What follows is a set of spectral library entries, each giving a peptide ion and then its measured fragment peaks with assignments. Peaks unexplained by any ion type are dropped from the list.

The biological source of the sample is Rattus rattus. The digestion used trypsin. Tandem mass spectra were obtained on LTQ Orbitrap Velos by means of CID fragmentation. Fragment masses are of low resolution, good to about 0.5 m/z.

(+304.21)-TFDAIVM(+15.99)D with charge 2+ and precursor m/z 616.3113
263.16(3) "y2-H2O"
281.14(41) "y2"
362.30(3) "y3-H2O"
380.25(39) "y3"
406.36(3) "b1"
493.29(5) "y4"
553.35(6) "b2"
564.34(4) "y5"
668.44(5) "b3"
669.61(2) "b3 isotope"
679.33(4) "y6"
739.42(17) "b4"
826.48(4) "y7"
852.56(96) "b5"
933.57(4) "b6-H2O"
951.64(100) "b6"
Reliability: 99%